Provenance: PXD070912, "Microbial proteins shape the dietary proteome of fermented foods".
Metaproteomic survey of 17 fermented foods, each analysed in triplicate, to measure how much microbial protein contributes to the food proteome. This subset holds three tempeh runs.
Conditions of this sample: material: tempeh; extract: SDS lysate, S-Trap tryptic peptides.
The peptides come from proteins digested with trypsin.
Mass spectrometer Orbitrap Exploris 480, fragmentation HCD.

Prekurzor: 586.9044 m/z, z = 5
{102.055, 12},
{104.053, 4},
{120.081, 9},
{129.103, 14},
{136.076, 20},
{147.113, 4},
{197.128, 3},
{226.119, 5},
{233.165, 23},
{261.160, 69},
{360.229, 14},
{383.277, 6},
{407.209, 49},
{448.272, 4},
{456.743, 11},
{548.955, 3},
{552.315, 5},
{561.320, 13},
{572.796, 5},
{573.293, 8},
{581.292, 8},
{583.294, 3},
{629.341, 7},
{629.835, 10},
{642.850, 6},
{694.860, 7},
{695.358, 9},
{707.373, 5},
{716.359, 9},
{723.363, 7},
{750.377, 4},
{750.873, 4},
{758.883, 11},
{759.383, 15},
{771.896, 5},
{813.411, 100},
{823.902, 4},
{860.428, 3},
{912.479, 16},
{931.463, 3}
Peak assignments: 572.796 is y(9)²⁺; 629.341 is y(10)²⁺; 694.860 is y(11)²⁺; 759.383 is y(12)²⁺; 823.902 is y(13)²⁺; 383.277 is b(3); 448.272 is b(8)²⁺; 561.320 is b(10)²⁺; 642.850 is b(11)²⁺; 707.373 is b(12)²⁺; 771.896 is b(13)²⁺; 750.377 is y(12)-H2O²⁺; 750.873 is y(12)-NH3²⁺; 360.229 is b(6)-H2O²⁺; 552.315 is b(10)-H2O²⁺; 102.055 is imm(E); 104.053 is imm(M); 136.076 is imm(Y); 695.358 is y(11)²⁺ iso1
Proposed sequence: RLLPEKGTPEYEEMINNHEKAYLR (prob. 0.90)
Modifications: none
Matched intensity: 29%
Bonds covered: 8 of 23